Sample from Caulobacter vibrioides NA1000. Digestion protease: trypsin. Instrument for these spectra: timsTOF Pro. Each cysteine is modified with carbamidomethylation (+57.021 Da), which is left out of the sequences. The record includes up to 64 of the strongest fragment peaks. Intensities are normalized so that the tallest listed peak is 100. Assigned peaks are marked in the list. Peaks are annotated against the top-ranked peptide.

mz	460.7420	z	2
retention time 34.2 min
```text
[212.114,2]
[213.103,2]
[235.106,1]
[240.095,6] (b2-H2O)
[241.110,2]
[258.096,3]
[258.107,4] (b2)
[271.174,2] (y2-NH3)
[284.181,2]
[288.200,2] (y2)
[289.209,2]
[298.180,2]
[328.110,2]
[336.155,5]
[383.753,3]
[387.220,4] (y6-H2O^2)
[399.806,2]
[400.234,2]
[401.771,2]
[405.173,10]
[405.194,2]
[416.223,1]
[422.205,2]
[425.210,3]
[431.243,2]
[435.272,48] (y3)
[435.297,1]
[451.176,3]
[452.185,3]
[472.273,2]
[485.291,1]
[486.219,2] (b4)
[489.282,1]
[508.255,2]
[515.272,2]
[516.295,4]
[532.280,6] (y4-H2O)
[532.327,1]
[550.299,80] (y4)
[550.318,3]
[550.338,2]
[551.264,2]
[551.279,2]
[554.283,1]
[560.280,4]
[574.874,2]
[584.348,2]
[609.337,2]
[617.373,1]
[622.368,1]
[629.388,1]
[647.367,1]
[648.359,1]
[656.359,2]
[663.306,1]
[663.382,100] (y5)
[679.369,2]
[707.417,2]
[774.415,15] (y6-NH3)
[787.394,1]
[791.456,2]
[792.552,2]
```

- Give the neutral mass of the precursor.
  919.469 Da, found by subtracting 1.00728 from the m/z and multiplying the difference by 2.

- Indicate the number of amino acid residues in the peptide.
  7 residues long.

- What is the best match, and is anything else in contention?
  1) EQLDFLR (high, 98%)

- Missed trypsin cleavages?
  No site was missed.

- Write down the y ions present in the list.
  y2, y3, y4 and y5.

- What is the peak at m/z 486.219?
  Ion b4 is the peak at m/z 486.219: the first 4 residues (EQLD), charge 1+.